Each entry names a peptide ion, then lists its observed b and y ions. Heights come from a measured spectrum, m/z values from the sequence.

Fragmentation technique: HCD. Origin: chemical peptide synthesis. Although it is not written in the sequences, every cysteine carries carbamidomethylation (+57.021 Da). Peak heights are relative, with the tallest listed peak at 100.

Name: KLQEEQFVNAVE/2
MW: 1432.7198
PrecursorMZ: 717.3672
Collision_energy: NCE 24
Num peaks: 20
148.060 9 y1
247.129 19 y2
318.166 2 y3
370.245 2 b3
432.209 4 y4
452.232 3 b7²⁺
499.287 2 b4
501.766 8 b8²⁺
531.277 2 y5
558.788 30 b9²⁺
594.306 100 b10²⁺
628.330 3 b5
643.841 10 b11²⁺
678.346 1 y6
756.389 6 b6
903.457 10 b7
1002.525 15 b8
1116.568 7 b9
1187.605 24 b10
1286.674 2 b11

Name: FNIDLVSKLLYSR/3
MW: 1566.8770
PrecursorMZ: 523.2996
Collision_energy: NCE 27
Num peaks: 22
175.119 1 y1
262.119 43 b2
262.151 3 y2
375.203 3 b3
390.242 3 y6²⁺
425.214 21 y3
433.758 11 y7²⁺
483.293 18 y8²⁺
490.230 3 b4
538.298 19 y4
539.835 32 y9²⁺
597.348 57 y10²⁺
603.314 1 b5
651.382 16 y5
653.890 100 y11²⁺
710.912 54 y12²⁺
779.477 3 y6
866.509 13 y7
917.509 1 b8
965.578 4 y8
1030.593 1 b9
1193.689 2 y10

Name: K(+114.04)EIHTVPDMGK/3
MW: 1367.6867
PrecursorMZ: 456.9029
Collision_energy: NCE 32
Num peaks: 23
147.113 12 y1
204.134 21 y2
243.140 3 b3²⁺
274.131 15 y5²⁺
311.669 9 b4²⁺
335.175 48 y3
362.193 5 b5²⁺
372.188 2 b2
411.727 1 b6²⁺
442.718 7 y8²⁺
450.202 12 y4
485.272 3 b3
499.260 4 y9²⁺
547.254 100 y5
622.331 4 b4
646.323 14 y6
723.378 3 b5
747.371 16 y7
822.447 2 b6
884.429 7 y8
997.514 1 y9
1034.526 1 b8
1126.556 1 y10

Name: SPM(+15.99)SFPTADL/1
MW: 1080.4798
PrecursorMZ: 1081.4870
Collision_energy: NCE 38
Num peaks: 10
132.102 11 y1
185.092 58 b2
247.129 69 y2
318.166 9 y3
332.127 100 b3
419.159 89 b4
419.214 13 y4
516.266 100 y5
566.228 9 b5
663.335 13 y6

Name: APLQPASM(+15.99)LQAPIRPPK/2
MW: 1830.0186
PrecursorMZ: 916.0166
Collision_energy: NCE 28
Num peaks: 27
147.113 3 y1
169.097 14 b2
282.181 15 b3
341.218 16 y3
410.240 48 b4
497.319 9 y4
507.293 3 b5
578.330 4 b6
707.456 40 y6
711.400 57 y13²⁺
745.911 6 b14²⁺
775.430 14 y14²⁺
778.493 20 y7
831.972 6 y15²⁺
880.498 18 y16²⁺
925.481 4 b9
1019.636 9 y9
1053.540 6 b10
1124.577 9 b11
1166.671 4 y10
1253.703 9 y11
1324.741 7 y12
1334.714 3 b13
1421.793 100 y13
1490.815 6 b14
1549.852 4 y14
1662.936 8 y15

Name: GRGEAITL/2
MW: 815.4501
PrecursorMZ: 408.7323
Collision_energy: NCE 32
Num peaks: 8
132.102 63 y1
214.130 6 b2
233.150 73 y2
343.185 12 b7²⁺
400.194 28 b4
471.231 100 b5
584.315 99 b6
685.363 29 b7

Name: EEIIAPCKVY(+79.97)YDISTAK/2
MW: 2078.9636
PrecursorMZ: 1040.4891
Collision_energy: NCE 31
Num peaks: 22
147.113 18 y1
218.150 16 y2
259.092 45 b2
319.198 14 y3
372.177 53 b3
406.230 22 y4
485.261 21 b4
519.314 20 y5
556.298 13 b5
634.341 3 y6
714.317 10 y11²⁺
762.844 100 y12²⁺
781.336 4 b12²⁺
797.404 8 y7
798.362 55 y13²⁺
854.904 12 y14²⁺
911.446 9 y15²⁺
1139.502 14 y9
1267.597 7 y10
1524.680 55 y12
1561.664 4 b12
1595.718 13 y13

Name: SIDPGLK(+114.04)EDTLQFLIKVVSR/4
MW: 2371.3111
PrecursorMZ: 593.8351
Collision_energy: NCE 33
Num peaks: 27
175.119 4 y1
201.123 31 b2
262.151 3 y2
294.695 3 y5²⁺
316.150 15 b3
361.219 7 y3
407.779 3 y7²⁺
460.288 12 y4
481.313 6 y8²⁺
545.343 8 y9²⁺
588.383 23 y5
597.344 10 y14³⁺
601.885 5 y10²⁺
635.039 4 y15³⁺
652.408 8 y11²⁺
654.046 5 y16³⁺
686.397 100 y17³⁺
701.467 21 y6
709.922 14 y12²⁺
724.739 28 y18³⁺
774.443 23 y13²⁺
814.551 14 y7
895.512 23 y14²⁺
952.054 4 y15²⁺
961.619 14 y8
980.565 8 y16²⁺
1089.678 7 y9

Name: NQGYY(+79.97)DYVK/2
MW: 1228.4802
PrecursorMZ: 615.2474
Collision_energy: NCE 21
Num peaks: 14
147.113 6 y1
243.109 50 b2
246.181 2 y2
300.130 6 b3
409.245 3 y3
463.194 3 b4
494.197 3 y7²⁺
524.271 2 y4
558.226 14 y8²⁺
767.301 16 y5
821.250 1 b6
930.365 13 y6
987.386 100 y7
1083.382 2 b8

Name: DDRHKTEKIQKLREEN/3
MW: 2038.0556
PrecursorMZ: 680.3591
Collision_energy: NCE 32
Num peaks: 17
133.061 57 y1
441.707 29 b7²⁺
505.754 86 b8²⁺
515.288 29 y8²⁺
547.247 14 y4
562.296 86 b9²⁺
579.336 29 y9²⁺
626.326 43 b10²⁺
652.316 14 b5
660.331 57 y5
690.373 29 b11²⁺
788.426 57 y6
826.958 14 y13²⁺
882.406 29 b7
916.485 100 y7
1010.501 29 b8
1029.569 43 y8

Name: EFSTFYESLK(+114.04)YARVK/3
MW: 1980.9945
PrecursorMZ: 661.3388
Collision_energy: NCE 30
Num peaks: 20
147.113 6 y1
246.181 3 y2
277.118 8 b2
402.282 7 y3
439.764 7 y6²⁺
473.319 7 y4
496.306 4 y7²⁺
539.822 17 y8²⁺
604.343 30 y9²⁺
636.383 21 y5
685.875 100 y10²⁺
759.409 98 y11²⁺
809.933 35 y12²⁺
853.449 80 y13²⁺
878.521 17 y6
926.983 6 y14²⁺
991.605 4 y7
1078.637 15 y8
1207.679 7 y9
1370.743 4 y10